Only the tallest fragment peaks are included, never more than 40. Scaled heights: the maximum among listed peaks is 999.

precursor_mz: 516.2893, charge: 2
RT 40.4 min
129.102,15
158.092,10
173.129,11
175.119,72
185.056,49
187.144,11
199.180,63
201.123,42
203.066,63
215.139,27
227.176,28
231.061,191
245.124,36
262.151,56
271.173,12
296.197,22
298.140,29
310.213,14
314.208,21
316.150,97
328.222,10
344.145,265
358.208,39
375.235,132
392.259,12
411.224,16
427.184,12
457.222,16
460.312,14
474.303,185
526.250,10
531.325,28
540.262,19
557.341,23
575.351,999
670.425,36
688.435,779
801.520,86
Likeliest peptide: DDIITVISR
Probability: 0.99
Modifications: none
Theoretical neutral mass: 1030.5659 Da
Observed mass: 1030.564 Da
Stretches of unproven order: none
Interpreted peaks: y1 175.119 | y2 262.151 | y3 375.235 | y4 474.303 | y5 575.351 | y6 688.435 | y7 801.520 | b2 231.061 | b3 344.145 | y1-NH3 158.092 | y2-NH3 245.124 | y3-NH3 358.208 | y5-H2O 557.341 | y6-H2O 670.425 | y7-H2O²⁺ 392.259 | b5-H2O 540.262 | a2 203.066 | a3 316.150 | TV-CO internal 173.129 | IT-CO internal 187.144 | II-CO internal 199.180 | TV internal 201.123 | IT internal 215.139 | II internal 227.176 | ITV-H2O internal 296.197 | IIT-H2O internal 310.213 | ITV internal 314.208 | IIT internal 328.222

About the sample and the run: Sample details: run type: standard. Fragmentation = HCD. The peptides are synthetic standards.